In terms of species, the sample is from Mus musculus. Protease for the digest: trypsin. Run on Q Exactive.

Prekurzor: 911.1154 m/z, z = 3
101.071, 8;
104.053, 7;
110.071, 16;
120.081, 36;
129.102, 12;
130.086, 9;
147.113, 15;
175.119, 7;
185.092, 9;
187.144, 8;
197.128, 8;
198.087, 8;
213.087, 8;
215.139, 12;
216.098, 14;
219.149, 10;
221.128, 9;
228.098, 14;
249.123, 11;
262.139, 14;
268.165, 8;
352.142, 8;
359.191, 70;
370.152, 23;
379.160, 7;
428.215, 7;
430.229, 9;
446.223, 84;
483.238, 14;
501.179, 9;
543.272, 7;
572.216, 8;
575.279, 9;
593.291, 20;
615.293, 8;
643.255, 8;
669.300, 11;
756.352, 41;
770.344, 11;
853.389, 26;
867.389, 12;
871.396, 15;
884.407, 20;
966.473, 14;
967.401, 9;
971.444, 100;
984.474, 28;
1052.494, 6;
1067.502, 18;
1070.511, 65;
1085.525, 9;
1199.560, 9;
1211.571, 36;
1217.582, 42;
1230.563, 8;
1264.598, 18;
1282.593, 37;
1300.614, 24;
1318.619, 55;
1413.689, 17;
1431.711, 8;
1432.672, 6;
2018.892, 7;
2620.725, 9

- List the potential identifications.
  MTHIGETTLTGSALTFVSQYFSPDK (confident, 99%)

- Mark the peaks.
  - 101.071: immonium Q
- 104.053: immonium M
- 110.071: immonium H
- 120.081: immonium F
- 129.102: y1-H2O
- 130.086: y1-NH3
- 147.113: y1
- 185.092: int(SP)
- 187.144: int(TL-CO)
- 197.128: int(TL-H2O)
- 198.087: int(SQ-H2O)
- 213.087: int(PD)
- 215.139: int(TL)
- 216.098: int(SQ)
- 221.128: int(TF-CO)
- 249.123: int(TF)
- 262.139: y2
- 352.142: b3-H2O
- 359.191: y3
- 370.152: b3
- 379.160: int(SQY)
- 428.215: y4-H2O
- 446.223: y4
- 483.238: b4
- 543.272: b10++
- 575.279: y5-H2O
- 593.291: y5
- 615.293: b12++
- 669.300: b6
- 756.352: y6
- 770.344: b7
- 853.389: b8-H2O
- 867.389: y7-NH3
- 871.396: b8
- 884.407: y7
- 966.473: b9-H2O
- 971.444: y8
- 984.474: b9
- 1052.494: y9-H2O
- 1070.511: y9
- 1085.525: b10
- 1199.560: y10-H2O
- 1211.571: b12-H2O
- 1217.582: y10
- 1282.593: b13-H2O
- 1300.614: b13
- 1318.619: y11
- 1413.689: b14
- 1431.711: y12

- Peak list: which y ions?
  y1, y2, y3, y4, y5, y6, y7, y8, y9, y10, y11 and y12.

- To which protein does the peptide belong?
  Collagen alpha-6(VI) chain (Col6a6, Q8C6K9), residues 691 to 715.

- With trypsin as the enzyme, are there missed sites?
  Missed sites: 0.

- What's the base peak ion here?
  The annotation at m/z 971.444 is y8, which stands for the last 8 residues (SQYFSPDK), charge 1+.